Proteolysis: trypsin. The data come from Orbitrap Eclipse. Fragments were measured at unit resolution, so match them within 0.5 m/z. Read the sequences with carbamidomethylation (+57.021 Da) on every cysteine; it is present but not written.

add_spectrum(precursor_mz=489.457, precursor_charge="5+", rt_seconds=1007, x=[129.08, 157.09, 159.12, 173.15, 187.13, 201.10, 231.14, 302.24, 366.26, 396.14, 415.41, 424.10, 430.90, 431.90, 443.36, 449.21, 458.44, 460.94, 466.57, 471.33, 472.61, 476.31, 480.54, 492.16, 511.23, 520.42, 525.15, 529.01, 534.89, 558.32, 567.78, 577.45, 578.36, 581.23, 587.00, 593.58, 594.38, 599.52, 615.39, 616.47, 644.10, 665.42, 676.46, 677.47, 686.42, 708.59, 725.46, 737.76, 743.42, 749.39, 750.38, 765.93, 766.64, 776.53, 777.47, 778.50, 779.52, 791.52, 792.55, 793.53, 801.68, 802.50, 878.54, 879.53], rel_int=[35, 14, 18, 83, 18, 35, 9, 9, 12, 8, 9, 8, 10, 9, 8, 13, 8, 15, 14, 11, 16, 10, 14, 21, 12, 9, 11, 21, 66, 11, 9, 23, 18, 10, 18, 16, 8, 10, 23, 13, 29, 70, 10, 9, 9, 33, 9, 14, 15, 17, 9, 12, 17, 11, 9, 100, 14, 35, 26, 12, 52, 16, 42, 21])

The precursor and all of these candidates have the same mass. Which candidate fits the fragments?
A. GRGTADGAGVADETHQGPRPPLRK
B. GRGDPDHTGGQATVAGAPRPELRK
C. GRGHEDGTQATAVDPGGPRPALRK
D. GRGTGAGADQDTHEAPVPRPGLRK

Answer: A
Matched b and y fragment ions: 23 for A, 6 for B, 5 for C and 7 for D.

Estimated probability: 99%
Annotation: {"y1-H2O": 129.08, "b5": 443.36, "y14^3": 534.89, "b6": 558.32, "b7": 615.39, "b8": 686.42, "y12^2": 708.59, "b9": 743.42, "y13^2": 765.93, "y6 or b23^3": 766.64, "y14^2": 801.68}